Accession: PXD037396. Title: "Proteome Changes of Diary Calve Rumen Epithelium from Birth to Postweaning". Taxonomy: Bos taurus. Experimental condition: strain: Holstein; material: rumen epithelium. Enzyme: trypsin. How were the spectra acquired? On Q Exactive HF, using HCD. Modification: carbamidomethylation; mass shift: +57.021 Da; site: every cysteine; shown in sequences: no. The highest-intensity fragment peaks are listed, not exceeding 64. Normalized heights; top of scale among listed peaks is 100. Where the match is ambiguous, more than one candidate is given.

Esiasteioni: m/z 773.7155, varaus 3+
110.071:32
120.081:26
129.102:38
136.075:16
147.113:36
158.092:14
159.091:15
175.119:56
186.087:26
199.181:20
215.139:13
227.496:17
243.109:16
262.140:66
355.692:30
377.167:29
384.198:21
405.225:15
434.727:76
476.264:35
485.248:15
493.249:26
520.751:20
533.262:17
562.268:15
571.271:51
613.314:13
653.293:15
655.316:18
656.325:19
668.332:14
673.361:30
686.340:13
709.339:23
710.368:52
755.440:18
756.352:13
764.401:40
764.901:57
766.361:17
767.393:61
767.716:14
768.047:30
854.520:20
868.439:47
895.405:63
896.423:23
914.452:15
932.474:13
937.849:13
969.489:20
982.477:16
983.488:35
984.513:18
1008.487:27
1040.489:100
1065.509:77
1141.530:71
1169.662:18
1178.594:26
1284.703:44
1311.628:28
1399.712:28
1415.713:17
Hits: {"NAGLHCLELGLTGDTGPHAMVR": 0.99}
Modified residues: only the fixed ones; Precursor mass error: -0.6 ppm; Cleavages seen: 19 of 21; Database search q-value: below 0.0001; Organism: Bos taurus; Residues the ladder does not order: N1-A2, M20-V21
Peak identities: 110.071 [immonium H], 158.092 [a2], 175.119 [y1], 186.087 [b2], 215.139 [internal LT], 243.109 [b3], 355.692 [y6^2], 384.198 [y7^2], 405.225 [y3], 434.727 [y8^2], 476.264 [y4], 493.249 [b5], 520.751 [y10^2], 533.262 [b10^2], 562.268 [y11-H2O^2], 571.271 [y11^2], 613.314 [y5], 653.293 [b6], 656.325 [y13^2], 710.368 [y6], 766.361 [b7], 767.393 [y7], 767.716 [prec-H2O^3], 768.047 [prec-NH3^3], 868.439 [y8], 895.405 [b8], 982.477 [y18^2], 983.488 [y9], 1008.487 [b9], 1040.489 [y10], 1065.509 [b10], 1141.530 [y11], 1178.594 [b11], 1311.628 [y13]
Further peaks fit a co-eluting peptide: RPIIQFVESVDDK, 2+, precursor 773.42. Ions: 147.113 [y1], 262.140 [y2], 377.167 [y3], 854.520 [b7], 1169.662 [b10], 1399.712 [b12]